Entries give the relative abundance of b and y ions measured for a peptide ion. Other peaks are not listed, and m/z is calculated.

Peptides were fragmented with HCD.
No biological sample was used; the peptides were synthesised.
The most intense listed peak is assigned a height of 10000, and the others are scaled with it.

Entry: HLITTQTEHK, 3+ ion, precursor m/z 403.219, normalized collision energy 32
142.589/323 y2 2+
147.113/2803 y1
233.145/77 b4 2+
251.150/10000 b2
257.635/875 y4 2+
283.668/124 b5 2+
284.172/3911 y2
364.234/5845 b3
413.214/1354 y3
422.712/690 y7 2+
465.282/3601 b4
479.254/513 y8 2+
514.262/6841 y4
535.796/124 y9 2+
566.330/918 b5
642.321/1650 y5
694.388/105 b6
743.368/1301 y6
795.436/399 b7
844.416/1660 y7

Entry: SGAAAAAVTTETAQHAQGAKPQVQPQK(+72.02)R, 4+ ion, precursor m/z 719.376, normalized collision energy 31
145.061/393 b2
175.119/586 y1
216.098/815 b3
287.135/544 b4
358.172/542 b5
429.209/738 b6
500.246/182 b7
503.283/26 y13 3+
503.294/26 y3
526.796/337 y8 2+
599.315/65 b8
600.346/373 y4
654.873/214 y11 2+
683.343/79 b22 3+
700.362/20 b9
719.850/10000 b16 2+
725.714/348 y19 3+
728.405/258 y5
754.421/303 y13 2+
759.396/438 y20 3+
792.419/252 y21 3+
816.098/639 y22 3+
827.473/119 y6
922.498/82 y16 2+
955.532/22 y7
960.482/65 b21 2+
973.022/164 y17 2+
1037.543/427 y18 2+
1052.585/464 y8
1088.067/289 y19 2+
1138.591/348 y20 2+
1188.125/305 y21 2+

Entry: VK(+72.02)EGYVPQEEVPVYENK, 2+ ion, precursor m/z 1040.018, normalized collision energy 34
147.113/232 y1
261.156/1176 y2
300.192/2954 b2
390.198/620 y3
429.234/1344 b3
486.256/880 b4
487.253/212 b8 2+
553.262/1864 y4
649.319/1310 b5
652.330/346 y5
748.388/456 b6
749.383/10000 y6
848.451/798 y7
977.494/209 y8
1106.536/457 y9
1234.595/215 y10
1331.648/5303 y11
1430.716/535 y12
1650.801/225 y14

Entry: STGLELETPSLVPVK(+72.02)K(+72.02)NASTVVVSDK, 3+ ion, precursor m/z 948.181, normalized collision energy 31
147.113/6714 y1
262.140/1227 y2
349.172/5312 y3
448.240/6235 y4
453.251/1055 y9 2+
488.235/3459 b5
547.309/10000 y5
610.330/597 y11 2+
646.377/3076 y6
710.388/1249 y12 2+
730.362/1434 b7
747.425/2717 y7
808.449/2229 y14 2+
812.446/2168 b15 2+
831.409/3696 b8
834.457/3643 y8
905.494/558 y9
912.504/934 b16 2+
1006.567/1840 y18 2+
1019.537/7324 y10
1219.653/1968 y11
1227.647/598 b12
1324.699/1504 b13
1615.890/1099 y14
1623.884/1345 b15

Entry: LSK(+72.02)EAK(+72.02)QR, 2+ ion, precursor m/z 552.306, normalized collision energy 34
175.119/3213 y1
201.123/1204 b2
303.178/1676 y2
401.239/1758 b3
452.248/1494 y6 2+
495.764/706 y7 2+
503.294/1875 y3
574.331/5762 y4
601.319/99 b5
703.373/10000 y5
903.489/5049 y6
990.521/4536 y7

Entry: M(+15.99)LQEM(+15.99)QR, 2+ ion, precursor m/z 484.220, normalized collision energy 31
175.119/1951 y1
261.127/3025 b2
303.178/1434 y2
354.161/674 y5 2+
389.185/1844 b3
410.703/546 y6 2+
450.213/1949 y3
518.228/131 b4
579.255/5488 y4
707.314/10000 y5
793.322/153 b6
820.398/1815 y6

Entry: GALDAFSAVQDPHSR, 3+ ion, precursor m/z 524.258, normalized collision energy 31
129.066/459 b2
175.119/1631 y1
242.150/440 b3
248.635/77 y4 2+
262.151/10000 y2
306.148/252 y5 2+
357.177/195 b4
399.210/172 y3
419.712/65 y7 2+
428.214/33 b5
455.230/739 y8 2+
496.263/1581 y4
498.746/231 y9 2+
572.281/122 y10 2+
575.282/40 b6
607.799/120 y11 2+
611.290/600 y5
662.314/14 b7
665.313/181 y12 2+
721.855/158 y13 2+
733.352/14 b8
739.348/1533 y6
757.373/127 y14 2+
838.417/635 y7
909.454/364 y8
996.486/186 y9
1143.554/14 y10

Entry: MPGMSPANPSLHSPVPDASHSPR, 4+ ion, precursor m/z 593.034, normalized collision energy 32
175.119/4072 y1
229.101/1644 b2
248.635/1451 y4 2+
272.172/2362 y2
286.122/6572 b3
292.151/1610 y5 2+
327.670/2910 y6 2+
359.204/2615 y3
429.546/563 y12 3+
433.709/10000 y8 2+
467.241/1617 y13 3+
483.244/2109 y9 2+
496.263/3796 y4
504.194/1338 b5
528.602/1172 y15 3+
531.770/3103 y10 2+
575.286/6646 y11 2+
583.295/2355 y5
590.296/758 y17 3+
601.247/887 b6
622.647/5205 y18 3+
643.815/748 y12 2+
651.657/4841 y19 3+
654.297/1719 b13 2+
654.332/2654 y6
672.284/163 b7
700.357/2537 y13 2+
702.824/249 b14 2+
743.873/461 y14 2+
752.358/1260 b15 2+
769.359/1559 y7
786.327/1305 b8
792.400/2333 y15 2+
858.398/93 b17 2+
866.411/8701 y8
933.466/64 y18 2+
937.432/483 b19 2+
965.480/1322 y9
970.412/938 b10
976.982/686 y19 2+
1049.478/242 b21 2+
1062.533/2600 y10
1071.013/653 y21 2+
1149.565/1152 y11
1286.624/196 y12

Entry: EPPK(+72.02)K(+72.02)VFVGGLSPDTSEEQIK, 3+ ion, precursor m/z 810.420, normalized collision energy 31
147.113/3433 y1
227.103/1594 b2
259.153/226 y4 2+
260.197/1019 y2
362.697/593 b5 2+
388.255/1013 y3
412.232/908 b6 2+
485.766/303 b7 2+
517.298/557 y4
523.754/6865 y9 2+
535.300/588 b8 2+
563.811/463 b9 2+
567.270/2944 y10 2+
592.322/549 b10 2+
623.812/220 y11 2+
646.341/1008 y5
652.322/660 y12 2+
724.388/679 b5
733.373/2019 y6
823.456/2588 b6
834.420/3689 y7
853.436/47 y16 2+
892.459/95 b16 2+
949.447/3379 y8
970.524/2546 b7
1046.500/10000 y9
1053.552/1136 y18 2+
1069.593/1041 b8
1085.531/82 b19 2+
1126.614/403 b9
1133.532/4150 y10
1183.636/2561 b10
1246.616/407 y11
1296.720/181 b11
1303.638/875 y12
1360.659/1125 y13
1383.752/63 b12
1459.728/343 y14

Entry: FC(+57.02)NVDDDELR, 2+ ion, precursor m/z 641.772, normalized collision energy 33
175.119/2485 y1
288.203/2257 y2
308.106/3931 b2
417.246/1963 y3
422.149/1212 b3
532.273/2224 y4
568.238/207 y9 2+
647.299/3088 y5
762.326/6699 y6
861.395/3564 y7
975.438/10000 y8
1135.468/1393 y9